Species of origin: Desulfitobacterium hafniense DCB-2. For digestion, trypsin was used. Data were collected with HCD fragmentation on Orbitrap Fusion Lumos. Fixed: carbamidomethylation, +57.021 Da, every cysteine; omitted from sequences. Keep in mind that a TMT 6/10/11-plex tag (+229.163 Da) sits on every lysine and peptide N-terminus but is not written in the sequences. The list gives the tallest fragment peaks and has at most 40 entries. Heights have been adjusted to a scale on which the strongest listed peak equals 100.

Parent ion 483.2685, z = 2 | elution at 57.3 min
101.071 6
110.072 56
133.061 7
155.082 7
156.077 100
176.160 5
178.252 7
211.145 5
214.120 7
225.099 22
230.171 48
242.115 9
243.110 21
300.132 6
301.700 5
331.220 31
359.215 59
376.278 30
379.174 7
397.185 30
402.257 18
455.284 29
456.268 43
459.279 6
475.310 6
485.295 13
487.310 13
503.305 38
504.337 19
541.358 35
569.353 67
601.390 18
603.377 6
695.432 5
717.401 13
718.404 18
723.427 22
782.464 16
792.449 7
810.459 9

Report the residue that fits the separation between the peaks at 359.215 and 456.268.
They sit 97.053 apart, and that matches proline (P) (residue mass 97.053).

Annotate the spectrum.
110.072: Imm-H; 155.082: PG internal; 156.077: y1; 211.145: PL internal; 225.099: y2-H2O; 230.171: intact tag; 242.115: PGS internal; 243.110: y2; 300.132: y3; 331.220: a1; 359.215: b1; 379.174: y4-H2O; 397.185: y4; 456.268: b2; 541.358: a3; 569.353: b3; 695.432: a5; 723.427: b5; 782.464: a6; 792.449: b6-H2O; 810.459: b6

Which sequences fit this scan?
EPLPGSH
Chance of being right: 0.99
Alternatives: none found

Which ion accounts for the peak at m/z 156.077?
Ion y1 is the peak at m/z 156.077: the last residue (H), charge 1+.